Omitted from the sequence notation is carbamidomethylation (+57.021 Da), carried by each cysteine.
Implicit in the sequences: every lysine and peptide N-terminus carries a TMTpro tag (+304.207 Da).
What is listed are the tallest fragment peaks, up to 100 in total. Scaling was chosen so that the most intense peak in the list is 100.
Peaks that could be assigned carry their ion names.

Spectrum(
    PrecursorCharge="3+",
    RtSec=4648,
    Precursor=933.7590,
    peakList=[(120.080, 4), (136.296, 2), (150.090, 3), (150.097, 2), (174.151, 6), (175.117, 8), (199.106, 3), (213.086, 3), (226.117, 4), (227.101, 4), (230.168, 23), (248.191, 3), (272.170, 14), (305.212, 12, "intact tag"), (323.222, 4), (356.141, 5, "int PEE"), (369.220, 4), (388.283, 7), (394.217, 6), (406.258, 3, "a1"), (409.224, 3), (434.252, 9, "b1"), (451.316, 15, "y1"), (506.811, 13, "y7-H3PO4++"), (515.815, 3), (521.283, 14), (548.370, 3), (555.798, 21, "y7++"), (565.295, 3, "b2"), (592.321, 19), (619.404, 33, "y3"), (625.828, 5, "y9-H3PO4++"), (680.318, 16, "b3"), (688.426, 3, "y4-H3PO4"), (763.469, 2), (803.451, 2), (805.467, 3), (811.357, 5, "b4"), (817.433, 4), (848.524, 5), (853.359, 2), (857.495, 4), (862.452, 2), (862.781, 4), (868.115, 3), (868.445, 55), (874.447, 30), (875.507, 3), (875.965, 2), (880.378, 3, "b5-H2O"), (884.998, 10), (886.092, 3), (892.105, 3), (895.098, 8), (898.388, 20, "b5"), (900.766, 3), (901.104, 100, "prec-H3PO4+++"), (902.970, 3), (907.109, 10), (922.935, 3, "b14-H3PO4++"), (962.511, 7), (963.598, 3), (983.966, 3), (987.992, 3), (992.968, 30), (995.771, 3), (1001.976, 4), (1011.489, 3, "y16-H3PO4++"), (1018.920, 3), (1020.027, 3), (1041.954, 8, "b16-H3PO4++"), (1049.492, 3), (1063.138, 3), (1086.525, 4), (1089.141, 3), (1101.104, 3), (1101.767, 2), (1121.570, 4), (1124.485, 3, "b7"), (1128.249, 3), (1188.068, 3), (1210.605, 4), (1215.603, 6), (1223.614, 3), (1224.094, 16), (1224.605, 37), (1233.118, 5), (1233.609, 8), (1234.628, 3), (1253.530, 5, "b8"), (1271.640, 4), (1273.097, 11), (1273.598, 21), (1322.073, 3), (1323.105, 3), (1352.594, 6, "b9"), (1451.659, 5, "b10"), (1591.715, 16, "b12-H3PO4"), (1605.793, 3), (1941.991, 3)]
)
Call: EMDMSPEEVVAS(ph)PRAS(ph)PAK
Certainty: 0.99
Monoisotopic mass: 2798.2918 Da | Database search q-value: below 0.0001 | Protein: E3 ubiquitin-protein ligase TRIM32 (TRIM32, Q13049) | Position in protein: 324-342 | Species: Homo sapiens | Residues the ladder does not order: P6-E7, A11-S12, P13-S16, P17-A18

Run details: Organisms in this study: Homo sapiens and Bos taurus. Experimental condition: strain: Expi293; material: cell line tryptic peptides; treatment: pooled quench conditions; extract: phosphopeptide enriched (Zr IMAC); pooled channels: Tris, hydroxylamine, methylamine quench. For digestion, trypsin was used. Fragmentation: HCD; instrument: Orbitrap Ascend.